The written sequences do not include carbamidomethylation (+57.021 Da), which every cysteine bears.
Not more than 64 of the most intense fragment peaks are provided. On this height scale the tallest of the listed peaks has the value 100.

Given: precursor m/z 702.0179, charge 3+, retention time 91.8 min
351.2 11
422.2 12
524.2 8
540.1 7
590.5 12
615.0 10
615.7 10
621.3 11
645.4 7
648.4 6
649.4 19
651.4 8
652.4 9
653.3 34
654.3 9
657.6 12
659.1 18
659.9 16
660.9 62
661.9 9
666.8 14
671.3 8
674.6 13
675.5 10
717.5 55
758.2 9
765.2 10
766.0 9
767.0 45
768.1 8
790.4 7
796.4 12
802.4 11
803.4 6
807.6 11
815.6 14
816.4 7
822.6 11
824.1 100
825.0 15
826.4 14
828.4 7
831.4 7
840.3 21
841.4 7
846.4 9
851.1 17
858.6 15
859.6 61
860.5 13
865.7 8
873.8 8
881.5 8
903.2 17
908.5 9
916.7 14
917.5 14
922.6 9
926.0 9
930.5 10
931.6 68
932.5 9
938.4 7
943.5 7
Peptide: ELGSANVISWNHHEFEVK(+8), confident, 99%
Modified residues: a heavy SILAC label on K18
Elemental formula: C88[13C]6H138N24[15N]2O29
Calculated mass: 2103.0265 Da
Mass error: +2.5 ppm
Intensity explained: 46%
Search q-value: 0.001
Taxon: Homo sapiens
Measured neutral mass: 2103.032 Da
Assigned peaks: {"796.4": "y6", "524.2": "y8^2+", "660.9": "y10^2+", "717.5": "y11^2+", "767.0": "y12^2+", "824.1": "y13^2+", "859.6": "y14^2+", "903.2": "y15^2+", "931.6": "y16^2+", "671.3": "b7", "926.0": "b16^2+", "653.3": "b7-H2O or y17-H2O^3+"}

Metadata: This sample is of Homo sapiens origin. Recorded for this sample: strain: RPE-1; material: cell lysate; extract: GFP nanotrap immunoprecipitation; silac channels: GFP (light), GFP-SNX3 (medium), GFP-SNX12 (heavy). Enzyme: trypsin. Instrument: LTQ Orbitrap Velos; fragmentation: CID. Fragment tolerance: 0.5 m/z.